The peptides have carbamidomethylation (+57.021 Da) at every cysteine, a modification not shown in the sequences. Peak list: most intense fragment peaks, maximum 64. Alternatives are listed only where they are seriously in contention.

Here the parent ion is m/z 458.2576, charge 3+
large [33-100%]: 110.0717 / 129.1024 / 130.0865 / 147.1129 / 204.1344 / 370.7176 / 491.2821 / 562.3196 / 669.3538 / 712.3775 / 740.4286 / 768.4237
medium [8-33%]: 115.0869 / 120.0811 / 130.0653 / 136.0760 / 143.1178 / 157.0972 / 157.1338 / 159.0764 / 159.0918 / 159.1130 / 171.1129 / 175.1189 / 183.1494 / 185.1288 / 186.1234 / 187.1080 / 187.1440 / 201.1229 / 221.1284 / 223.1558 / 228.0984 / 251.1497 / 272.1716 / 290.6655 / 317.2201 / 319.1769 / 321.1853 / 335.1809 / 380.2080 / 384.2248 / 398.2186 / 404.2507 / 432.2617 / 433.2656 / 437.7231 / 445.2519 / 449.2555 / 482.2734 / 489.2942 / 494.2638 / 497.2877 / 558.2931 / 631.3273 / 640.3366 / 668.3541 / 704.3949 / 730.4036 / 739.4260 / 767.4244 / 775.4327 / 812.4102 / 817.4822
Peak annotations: 110.0717 is imm. H | 120.0811 is imm. F | 129.1024 is y1-H2O | 130.0865 is y1-NH3 | 143.1178 is int(VA-CO) | 147.1129 is y1 | 157.0972 is int(GV) | 159.0764 is int(TG) | 159.1130 is y3 2+ | 171.1129 is int(VA) | 186.1234 is y2-H2O | 187.1080 is y2-NH3 | 201.1229 is int(VT) | 204.1344 is y2 | 223.1558 is a2 | 251.1497 is b2 | 290.6655 is b5-H2O 2+ | 317.2201 is y3 | 319.1769 is b6-H2O 2+ | 380.2080 is b3-H2O | 398.2186 is b3 | 404.2507 is y4 | 491.2821 is y5 | 497.2877 is b4 | 562.3196 is y6 | 712.3775 is b7 | 775.4327 is y9
Call: HIFVTGGVASSLGK (0.99)
PTMs: none; Theoretical neutral mass: 1371.7510 Da; Explained intensity: 52%; Cleavages seen: 11 of 13; Measured neutral mass: 1371.751 Da; Order not shown by the fragments: H1-I2

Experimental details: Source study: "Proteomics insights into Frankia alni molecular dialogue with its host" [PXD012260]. Sample organism: Frankia alni ACN14a. The enzyme used for digestion was trypsin. Data were collected on Q Exactive.